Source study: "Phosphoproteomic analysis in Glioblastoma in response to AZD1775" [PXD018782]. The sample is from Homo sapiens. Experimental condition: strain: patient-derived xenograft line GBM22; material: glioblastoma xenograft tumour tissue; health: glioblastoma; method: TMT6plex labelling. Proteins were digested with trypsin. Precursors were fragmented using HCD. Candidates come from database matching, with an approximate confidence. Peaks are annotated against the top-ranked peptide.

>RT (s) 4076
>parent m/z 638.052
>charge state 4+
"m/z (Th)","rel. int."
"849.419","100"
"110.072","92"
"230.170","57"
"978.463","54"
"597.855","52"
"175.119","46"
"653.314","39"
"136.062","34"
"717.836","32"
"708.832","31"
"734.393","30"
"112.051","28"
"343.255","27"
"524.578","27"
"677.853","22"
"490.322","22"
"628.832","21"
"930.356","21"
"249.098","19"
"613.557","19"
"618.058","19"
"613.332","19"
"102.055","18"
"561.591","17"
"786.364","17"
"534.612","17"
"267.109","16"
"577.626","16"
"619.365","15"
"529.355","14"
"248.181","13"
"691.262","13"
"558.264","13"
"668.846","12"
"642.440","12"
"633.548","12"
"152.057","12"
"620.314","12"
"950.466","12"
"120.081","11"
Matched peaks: y1 at 175.12, y4 at 691.26, y7++ at 653.31, y8++ at 717.84, y9++ at 786.36, y9+++ at 524.58, b1 at 343.26, b2 at 490.32, b3 at 619.37, b4 at 734.39, b5 at 849.42, b6 at 978.46, b7++ at 558.26, b9+++ at 534.61, b10+++ at 577.63, b11+++ at 620.31, y6-H2O at 930.36, y8-H2O++ at 708.83, a6 at 950.47, prec-H3PO4++++ at 613.56, prec-H2O++++ at 633.55, EH-H2O internal at 249.10, EH internal at 267.11, Imm-E at 102.06, Imm-H at 110.07, Imm-F at 120.08, whole tag at 230.17
Best match: [+229.1629]-LFEDDEHEK[+229.1629]EQY[+79.9663]C[+57.0215]IR (confidence 99%)
Modifications: a TMT 6/10/11-plex tag on the N-terminus, a TMT 6/10/11-plex tag on K9, phosphorylation on Y12 and carbamidomethylation on C13
Calculated monoisotopic mass: 2548.1711 Da
Share of listed intensity explained: 74%
Bonds covered: 12 of 14
Order not shown by the fragments: Y12-I14